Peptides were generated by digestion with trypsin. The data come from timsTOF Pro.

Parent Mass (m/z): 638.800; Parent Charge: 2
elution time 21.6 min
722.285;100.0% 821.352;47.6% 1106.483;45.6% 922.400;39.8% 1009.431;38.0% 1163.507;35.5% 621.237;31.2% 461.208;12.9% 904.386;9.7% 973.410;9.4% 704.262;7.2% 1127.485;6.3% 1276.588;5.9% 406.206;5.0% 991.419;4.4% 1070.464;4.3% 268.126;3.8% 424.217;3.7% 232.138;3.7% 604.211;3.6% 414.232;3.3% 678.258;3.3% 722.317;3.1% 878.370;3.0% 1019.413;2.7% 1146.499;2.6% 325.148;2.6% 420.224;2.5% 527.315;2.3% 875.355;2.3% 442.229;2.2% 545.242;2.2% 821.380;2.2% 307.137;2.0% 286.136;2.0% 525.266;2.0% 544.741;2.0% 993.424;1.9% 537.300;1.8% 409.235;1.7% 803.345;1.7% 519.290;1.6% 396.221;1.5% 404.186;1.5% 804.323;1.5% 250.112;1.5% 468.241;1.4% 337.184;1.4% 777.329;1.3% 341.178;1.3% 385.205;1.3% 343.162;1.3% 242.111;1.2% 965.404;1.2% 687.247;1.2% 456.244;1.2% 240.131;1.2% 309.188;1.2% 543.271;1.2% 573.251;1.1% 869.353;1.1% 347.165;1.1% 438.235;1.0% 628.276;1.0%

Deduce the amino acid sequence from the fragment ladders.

The precursor m/z of 638.800 at charge 2+ translates to a neutral mass of 1275.585 Da.

y series, C-terminal end first, starting from the mass of water plus a proton (19.018):
y2 232.138: +213.120 = a gap (could be G + R, or N + V, in either order)
y3 347.165: +115.027 = D
y4 404.186: +57.021 = G
y5 461.208: +57.022 = G
y6 621.237: +160.029 = C(+57.02)
y7 722.285: +101.048 = T
y8 821.352: +99.067 = V
y9 922.400: +101.048 = T
y10 1009.431: +87.031 = S
y11 1106.483: +97.052 = P
y12 1163.507: +57.024 = G
Step from the final y ion to the whole peptide (MH+): 113.09 = L/I

Result: LGPSTVTC(cam)GGD[gap 213.120], incomplete where a mass is shown. Read L as L or I.

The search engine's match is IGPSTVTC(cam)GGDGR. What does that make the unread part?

213.120 = GR (calculated 213.123)
Total: 1275.588 Da calculated, 1275.585 Da from the precursor.

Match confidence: confident, 99%
Peak annotations: 722.285 -> y7 | 821.352 -> y8 | 1106.483 -> y11 | 922.400 -> y9 | 1009.431 -> y10 | 1163.507 -> y12 | 621.237 -> y6 | 461.208 -> y5 | 904.386 -> y9-H2O | 1276.588 -> precursor | 991.419 -> y10-H2O | 268.126 -> internal PST-H2O | 232.138 -> y2 | 604.211 -> y6-NH3 | 545.242 -> y11-H2O^2+ iso1 | 286.136 -> internal PST | 544.741 -> y11-H2O^2+ | 537.300 -> b6-H2O | 803.345 -> y8-H2O | 404.186 -> y4 | 804.323 -> y8-NH3 | 337.184 -> b4-H2O | 385.205 -> internal PSTV | 343.162 -> internal GPST | 242.111 -> internal GPS | 456.244 -> b5 | 573.251 -> y12-H2O^2+ | 347.165 -> y3 | 438.235 -> b5-H2O